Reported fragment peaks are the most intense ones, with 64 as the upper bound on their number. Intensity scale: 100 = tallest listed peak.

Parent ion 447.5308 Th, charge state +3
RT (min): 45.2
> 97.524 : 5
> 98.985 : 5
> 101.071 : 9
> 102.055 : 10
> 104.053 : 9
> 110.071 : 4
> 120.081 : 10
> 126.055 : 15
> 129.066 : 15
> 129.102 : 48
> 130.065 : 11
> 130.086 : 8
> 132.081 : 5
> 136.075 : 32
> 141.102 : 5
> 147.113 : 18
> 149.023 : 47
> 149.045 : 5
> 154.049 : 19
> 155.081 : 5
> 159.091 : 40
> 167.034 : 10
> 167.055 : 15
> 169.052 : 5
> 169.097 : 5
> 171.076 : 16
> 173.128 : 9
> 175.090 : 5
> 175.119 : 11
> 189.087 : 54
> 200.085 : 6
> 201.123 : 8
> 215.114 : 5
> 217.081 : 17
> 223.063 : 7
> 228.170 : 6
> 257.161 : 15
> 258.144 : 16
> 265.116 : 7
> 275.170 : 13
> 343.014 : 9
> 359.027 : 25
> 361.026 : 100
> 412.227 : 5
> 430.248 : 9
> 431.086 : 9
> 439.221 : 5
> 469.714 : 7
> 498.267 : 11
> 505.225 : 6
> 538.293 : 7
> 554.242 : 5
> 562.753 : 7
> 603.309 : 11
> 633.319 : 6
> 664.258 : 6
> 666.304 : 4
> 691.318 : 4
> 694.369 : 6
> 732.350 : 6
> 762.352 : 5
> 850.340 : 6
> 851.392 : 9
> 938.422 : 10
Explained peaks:
y1 147.113
y2 275.170
y4 505.225
y5 633.319
y7 851.392
y8 938.422
y8(2+) 469.714
y9(2+) 562.753
b2 217.081
y1-H2O 129.102
y1-NH3 130.086
y2-H2O 257.161
y2-NH3 258.144
y9-NH3(2+) 554.242
a2 189.087
Q immonium 101.071
E immonium 102.055
M immonium 104.053
W immonium 159.091
Matches:
#1 SEWSSMKDDQK (0.99)
Chemical formula: C55H85N15O22S | Matched intensity: 37% | Backbone bonds with an ion: 7 of 10 | Source protein: Inosine-5'-monophosphate dehydrogenase 2 (At1g16350, Q9SA34) | Position in protein: 148-158 | Taxon: Arabidopsis thaliana | Neutral mass: 1339.571 Da

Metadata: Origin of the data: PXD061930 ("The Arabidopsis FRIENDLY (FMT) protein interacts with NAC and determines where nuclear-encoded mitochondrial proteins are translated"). The analysed material came from Arabidopsis thaliana. Conditions of this sample: material: seedlings; time: 8 days growth, 6 h biotin labelling; medium: liquid medium; extract: streptavidin-purified biotinylated proteins, on-bead trypsin digest. Digestion was done with trypsin. Spectra from Q Exactive Plus.